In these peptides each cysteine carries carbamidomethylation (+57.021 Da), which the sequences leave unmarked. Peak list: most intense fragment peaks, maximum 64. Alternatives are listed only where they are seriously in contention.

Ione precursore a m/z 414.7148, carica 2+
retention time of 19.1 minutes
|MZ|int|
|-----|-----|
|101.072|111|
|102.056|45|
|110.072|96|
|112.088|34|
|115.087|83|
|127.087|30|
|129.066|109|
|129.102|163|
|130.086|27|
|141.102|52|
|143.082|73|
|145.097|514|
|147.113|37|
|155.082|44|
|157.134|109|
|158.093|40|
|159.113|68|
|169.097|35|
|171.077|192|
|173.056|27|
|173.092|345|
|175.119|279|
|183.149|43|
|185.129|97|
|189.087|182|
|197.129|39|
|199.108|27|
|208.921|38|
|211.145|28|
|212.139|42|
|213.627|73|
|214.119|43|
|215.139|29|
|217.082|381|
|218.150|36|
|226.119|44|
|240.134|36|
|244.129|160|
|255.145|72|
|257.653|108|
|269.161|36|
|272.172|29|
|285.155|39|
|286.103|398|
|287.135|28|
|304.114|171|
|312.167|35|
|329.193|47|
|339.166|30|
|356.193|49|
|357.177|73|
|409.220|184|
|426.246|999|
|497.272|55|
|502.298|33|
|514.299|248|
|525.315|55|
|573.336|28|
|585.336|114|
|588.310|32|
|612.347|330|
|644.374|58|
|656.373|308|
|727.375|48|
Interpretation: TDSVPGPR
Chance of being right: 0.99
Monoisotopic mass: 827.4137 Da
Share of listed intensity explained: 47%
Precursor neutral mass: 827.415 Da
Assigned peaks:
175.119: y1+ +R
272.172: y2+ +P
329.193: y3+ +G
426.246: y4+ +P
213.627: y4++
525.315: y5+ +V
612.347: y6+ +S
727.375: y7+ +D
217.082: b2+ +TD
304.114: b3+ +S
158.093: y1-NH3+
255.145: y2-NH3+
312.167: y3-NH3+
409.220: y4-NH3+
286.103: b3-H2O+
189.087: a2+
127.087: internal-PG-CO
155.082: internal-PG
197.129: internal-VP
112.088: imm(R-NH3)
Likely co-fragmented peptide: TAAAPIER (2+, m/z 414.73): b2+ 173.092, b3+ 244.129, y4+ 514.299, y5+ 585.336, y6+ 656.373

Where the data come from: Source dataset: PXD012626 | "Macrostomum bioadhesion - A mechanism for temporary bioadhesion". Sample origin: Macrostomum lignano. Peptides were produced with trypsin as the protease. Acquisition details: instrument Q Exactive, fragmentation HCD.